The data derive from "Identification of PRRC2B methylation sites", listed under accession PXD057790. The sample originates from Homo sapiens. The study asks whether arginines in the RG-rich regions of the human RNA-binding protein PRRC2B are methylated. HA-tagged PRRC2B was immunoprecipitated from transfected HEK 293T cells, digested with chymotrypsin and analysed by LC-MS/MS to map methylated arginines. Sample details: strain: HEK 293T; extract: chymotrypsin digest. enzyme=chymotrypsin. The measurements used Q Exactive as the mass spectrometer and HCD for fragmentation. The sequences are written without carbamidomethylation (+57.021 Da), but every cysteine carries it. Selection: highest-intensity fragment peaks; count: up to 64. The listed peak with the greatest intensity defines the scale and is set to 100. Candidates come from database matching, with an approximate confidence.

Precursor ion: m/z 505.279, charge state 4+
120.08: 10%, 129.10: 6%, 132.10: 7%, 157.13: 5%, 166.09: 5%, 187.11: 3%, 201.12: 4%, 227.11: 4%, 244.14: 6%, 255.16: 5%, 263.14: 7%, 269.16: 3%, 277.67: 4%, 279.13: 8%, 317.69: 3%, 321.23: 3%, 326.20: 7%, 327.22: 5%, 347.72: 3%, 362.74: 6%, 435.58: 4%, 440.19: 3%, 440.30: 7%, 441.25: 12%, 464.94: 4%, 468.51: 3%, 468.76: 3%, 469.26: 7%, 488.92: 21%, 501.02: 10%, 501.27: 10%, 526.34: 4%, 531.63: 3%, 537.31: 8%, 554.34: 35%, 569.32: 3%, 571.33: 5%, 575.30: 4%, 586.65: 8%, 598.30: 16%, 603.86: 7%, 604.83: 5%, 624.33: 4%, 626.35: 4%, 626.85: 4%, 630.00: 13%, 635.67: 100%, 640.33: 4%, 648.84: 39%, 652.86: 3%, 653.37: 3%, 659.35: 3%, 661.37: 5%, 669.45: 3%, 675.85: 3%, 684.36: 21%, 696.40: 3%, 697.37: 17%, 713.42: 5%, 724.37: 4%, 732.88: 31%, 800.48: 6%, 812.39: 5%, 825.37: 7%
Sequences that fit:
#1 IGRLNPAAREKDVERFF: almost certain
Formula: C90H144N28O25; Calculated mass: 2017.0857 Da; Bond coverage: 12 of 16; Species: Homo sapiens; Residues the ladder does not order: G2-R3, A8-K11
Peak labels: 635.67: y16³⁺, 648.84: y10²⁺, 554.34: b5, 732.88: y12²⁺, 684.36: y11²⁺, 488.92: y12³⁺, 697.37: y5, 598.30: y4, 441.25: b12³⁺, 120.08: immonium F, 501.02: precursor-NH3⁴⁺, 501.27: precursor-NH3⁴⁺ isotope, 537.31: b5-NH3, 469.26: y3, 326.20: b6²⁺, 440.30: b4, 603.86: b11²⁺, 166.09: y1, 661.37: b12²⁺, 327.22: b3, 812.39: y6, 640.33: y10-NH3²⁺, 277.67: b5²⁺, 526.34: a5, 724.37: y12-NH3²⁺, 269.16: b5-NH3²⁺, 652.86: b12-NH3²⁺, 569.32: b15³⁺, 675.85: y11-NH3²⁺, 317.69: b6-NH3²⁺